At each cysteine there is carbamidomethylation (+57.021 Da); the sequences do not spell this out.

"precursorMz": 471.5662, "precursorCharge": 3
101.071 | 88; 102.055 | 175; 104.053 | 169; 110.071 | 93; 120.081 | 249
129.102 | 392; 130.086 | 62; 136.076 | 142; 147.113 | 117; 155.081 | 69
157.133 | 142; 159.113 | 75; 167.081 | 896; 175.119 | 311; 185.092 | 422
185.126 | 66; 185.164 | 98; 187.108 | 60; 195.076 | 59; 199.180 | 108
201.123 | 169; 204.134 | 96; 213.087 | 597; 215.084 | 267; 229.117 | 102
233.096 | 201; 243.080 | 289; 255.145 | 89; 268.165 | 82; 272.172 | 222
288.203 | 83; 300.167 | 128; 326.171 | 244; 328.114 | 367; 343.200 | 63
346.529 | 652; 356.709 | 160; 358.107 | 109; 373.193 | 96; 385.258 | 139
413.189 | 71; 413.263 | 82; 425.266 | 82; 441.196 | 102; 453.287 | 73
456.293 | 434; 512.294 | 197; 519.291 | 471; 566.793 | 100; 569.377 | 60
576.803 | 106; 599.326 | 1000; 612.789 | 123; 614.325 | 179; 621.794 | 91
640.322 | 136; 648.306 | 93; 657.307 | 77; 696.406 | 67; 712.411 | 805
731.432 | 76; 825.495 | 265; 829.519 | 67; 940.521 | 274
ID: EMDPDIISSHIR 0.99
Modified residues: none; Monoisotopic mass: 1411.6766 Da; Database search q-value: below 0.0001; Observed mass: 1411.677 Da; Order taken from the database: E1-M2
Peak identities: y5+ (599.326), y6+ (712.411), y9+++ (346.529), y9++ (519.291), DPD internal (328.114), y1+ (175.119), b2-H2O+ (243.080), y8+ (940.521), y7+ (825.495), PDI internal (326.171), a2+ (233.096), y4+ (512.294), a1+ (102.055), imm(M) (104.053), y6++ (356.709), y5++ (300.167), b3-H2O+ (358.107), y10++ (576.803), DPDI internal (441.196), imm(H) (110.071), y2+ (288.203), y3+ (425.266)

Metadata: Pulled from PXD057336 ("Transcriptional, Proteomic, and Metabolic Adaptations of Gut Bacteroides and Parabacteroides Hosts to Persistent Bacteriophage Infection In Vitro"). Protease used: trypsin. Instrument used: Orbitrap Exploris 480. Fragmentation used: HCD.